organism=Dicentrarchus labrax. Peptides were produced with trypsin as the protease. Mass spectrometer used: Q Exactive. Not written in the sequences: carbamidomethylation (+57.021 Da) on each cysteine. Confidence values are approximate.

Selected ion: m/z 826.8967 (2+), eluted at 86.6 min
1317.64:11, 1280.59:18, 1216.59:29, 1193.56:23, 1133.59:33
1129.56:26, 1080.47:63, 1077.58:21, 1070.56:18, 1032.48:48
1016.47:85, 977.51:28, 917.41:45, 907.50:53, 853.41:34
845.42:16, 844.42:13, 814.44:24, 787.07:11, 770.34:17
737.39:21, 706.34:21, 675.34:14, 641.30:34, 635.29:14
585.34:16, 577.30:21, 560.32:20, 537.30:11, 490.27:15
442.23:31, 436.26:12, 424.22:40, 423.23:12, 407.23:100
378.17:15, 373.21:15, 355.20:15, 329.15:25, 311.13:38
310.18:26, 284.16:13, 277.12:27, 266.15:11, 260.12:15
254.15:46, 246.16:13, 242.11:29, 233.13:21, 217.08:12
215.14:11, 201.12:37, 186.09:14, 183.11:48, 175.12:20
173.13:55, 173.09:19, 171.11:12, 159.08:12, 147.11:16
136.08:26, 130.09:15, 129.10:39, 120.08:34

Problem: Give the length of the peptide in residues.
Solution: It has 14 residues.

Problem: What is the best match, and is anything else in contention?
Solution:
1. ISATSIYFESM(ox)PYK (0.99)

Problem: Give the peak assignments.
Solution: {"Imm-F": 120.08, "y1-H2O": 129.10, "y1-NH3": 130.09, "Imm-Y": 136.08, "y1": 147.11, "a2": 173.13, "b2-H2O": 183.11, "b2": 201.12, "internal SAT-H2O": 242.11, "b3-H2O": 254.15, "internal SAT": 260.12, "y2": 310.18, "b4-H2O": 355.20, "b4": 373.21, "y3": 407.23, "b5-H2O": 442.23, "y4-CH4SO": 490.27, "y5-CH4SO": 577.30, "y5": 641.30, "y6-CH4SO": 706.34, "y6": 770.34, "y7-CH4SO": 853.41, "y7": 917.41, "y8-CH4SO": 1016.47, "y8": 1080.47, "y9-CH4SO": 1129.56, "y9": 1193.56, "y10-CH4SO": 1216.59, "y10": 1280.59, "y11-CH4SO": 1317.64}